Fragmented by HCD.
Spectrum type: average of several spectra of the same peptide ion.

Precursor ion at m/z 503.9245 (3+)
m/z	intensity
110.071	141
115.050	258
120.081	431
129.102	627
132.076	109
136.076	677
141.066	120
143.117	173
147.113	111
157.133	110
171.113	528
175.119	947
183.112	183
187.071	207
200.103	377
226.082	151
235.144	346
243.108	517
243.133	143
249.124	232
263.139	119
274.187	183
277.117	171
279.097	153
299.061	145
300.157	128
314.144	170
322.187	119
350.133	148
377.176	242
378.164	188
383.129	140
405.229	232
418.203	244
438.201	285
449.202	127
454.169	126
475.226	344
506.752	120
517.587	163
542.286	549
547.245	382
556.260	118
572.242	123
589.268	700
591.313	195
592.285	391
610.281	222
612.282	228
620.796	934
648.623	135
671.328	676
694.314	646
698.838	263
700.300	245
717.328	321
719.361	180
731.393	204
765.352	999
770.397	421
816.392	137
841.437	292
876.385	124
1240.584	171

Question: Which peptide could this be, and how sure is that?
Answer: IGVGGGGGNAVEHMVR - 99%

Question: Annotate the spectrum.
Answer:
175.119  y1
274.187  y2
405.229  y3
542.286  y4
671.328  y5
770.397  y6
841.437  y7
506.752  y9++
592.285  y12++
1240.584  y13
620.796  y13++
698.838  y15++
171.113  b2
612.282  y13-NH3++
610.281  b14-NH3++
143.117  a2
243.108  int. GNA
300.157  int. AVE
110.071  immonium H

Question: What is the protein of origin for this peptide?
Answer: Cell division protein FtsZ (ftsZ, P0A9A6), residues 16 to 31.